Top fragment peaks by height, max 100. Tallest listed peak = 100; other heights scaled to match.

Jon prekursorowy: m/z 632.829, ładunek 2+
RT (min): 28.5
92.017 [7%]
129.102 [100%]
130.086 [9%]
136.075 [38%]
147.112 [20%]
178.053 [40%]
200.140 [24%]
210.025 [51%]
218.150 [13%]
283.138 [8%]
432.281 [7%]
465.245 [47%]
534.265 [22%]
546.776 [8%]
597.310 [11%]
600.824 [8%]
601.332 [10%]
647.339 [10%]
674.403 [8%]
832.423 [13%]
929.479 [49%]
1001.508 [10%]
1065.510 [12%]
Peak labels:
y1 +K	147.11
y2 +A	218.15
y4 +LT	432.28
y6 +LE	674.40
y9 +DM[+15.9949]E	1065.51
y10 2+ +K	597.31
b2 +AK	200.14
y1-H2O	129.10
y1-NH3	130.09
y9-CH4SO	1001.51
parent-CH4SO 2+	600.82
Proposed sequence: AKDM[+15.9949]ELELTAK
Confidence in the match: confident
Modified residues: oxidation on M4; Elemental formula: C53H93N13O20S; Intensity explained: 42%; Order not fixed by the main ion series: D3-E5, L6-E7, L8-T9

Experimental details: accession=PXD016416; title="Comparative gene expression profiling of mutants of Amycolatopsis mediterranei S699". Sample from Amycolatopsis mediterranei S699. Sample conditions: material: cells. enzyme=trypsin. The measurements were made on Q Exactive.